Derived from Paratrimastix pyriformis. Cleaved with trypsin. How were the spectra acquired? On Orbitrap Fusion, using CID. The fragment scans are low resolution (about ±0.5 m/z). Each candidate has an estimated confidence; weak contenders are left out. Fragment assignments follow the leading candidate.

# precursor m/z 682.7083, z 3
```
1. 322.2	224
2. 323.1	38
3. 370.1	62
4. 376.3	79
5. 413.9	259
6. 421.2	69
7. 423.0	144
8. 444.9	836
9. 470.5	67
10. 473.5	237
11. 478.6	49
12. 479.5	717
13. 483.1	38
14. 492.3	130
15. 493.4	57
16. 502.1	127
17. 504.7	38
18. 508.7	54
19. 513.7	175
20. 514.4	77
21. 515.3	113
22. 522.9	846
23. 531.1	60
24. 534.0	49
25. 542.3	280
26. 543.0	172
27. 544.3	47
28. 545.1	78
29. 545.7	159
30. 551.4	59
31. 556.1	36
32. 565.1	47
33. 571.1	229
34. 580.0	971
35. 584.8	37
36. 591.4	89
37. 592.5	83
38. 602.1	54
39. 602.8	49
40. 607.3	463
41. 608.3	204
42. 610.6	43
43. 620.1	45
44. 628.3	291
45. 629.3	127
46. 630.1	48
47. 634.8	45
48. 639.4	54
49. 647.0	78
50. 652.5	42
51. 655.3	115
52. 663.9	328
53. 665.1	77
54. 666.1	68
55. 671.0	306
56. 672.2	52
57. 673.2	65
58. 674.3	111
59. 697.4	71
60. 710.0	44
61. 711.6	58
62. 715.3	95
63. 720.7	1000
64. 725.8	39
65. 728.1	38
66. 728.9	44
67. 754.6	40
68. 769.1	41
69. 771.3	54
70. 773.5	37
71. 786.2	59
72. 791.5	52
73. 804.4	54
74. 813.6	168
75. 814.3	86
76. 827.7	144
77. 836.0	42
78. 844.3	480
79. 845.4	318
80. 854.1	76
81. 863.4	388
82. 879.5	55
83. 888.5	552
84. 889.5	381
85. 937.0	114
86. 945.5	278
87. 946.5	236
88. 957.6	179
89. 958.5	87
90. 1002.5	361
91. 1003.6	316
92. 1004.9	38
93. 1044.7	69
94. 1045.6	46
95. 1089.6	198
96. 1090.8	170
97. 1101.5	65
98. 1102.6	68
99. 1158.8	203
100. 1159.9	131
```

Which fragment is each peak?
322.2 y(2); 421.2 y(3); 492.3 y(4); 607.3 y(5); 791.5 y(7); 888.5 y(8); 444.9 y(8)++; 945.5 y(9); 473.5 y(9)++; 1002.5 y(10); 502.1 y(10)++; 1089.6 y(11); 545.7 y(11)++; 710.0 y(14)++; 515.3 b(3); 715.3 b(5); 844.3 b(6); 957.6 b(7); 1044.7 b(8); 522.9 b(8)++; 1101.5 b(9); 580.0 b(10)++; 663.9 b(12)++; 720.7 b(13)++; 813.6 b(15)++; 863.4 b(16)++; 937.0 b(17)++; 773.5 y(7)-H2O; 542.3 b(9)-H2O++; 571.1 b(10)-H2O++; 628.3 b(4) or b(11)++; 493.4 y(4) 13C; 608.3 y(5) 13C; 845.4 b(6) 13C; 889.5 y(8) 13C; 958.5 b(7) 13C; 1045.6 b(8) 13C

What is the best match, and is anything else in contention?
[TMT6plex]-GVEISELSGGPAIDAVFR (0.99)

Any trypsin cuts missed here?
Zero missed sites.

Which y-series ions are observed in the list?
y2, y3, y4, y5, y7, y8, y9, y10, y11 and y14.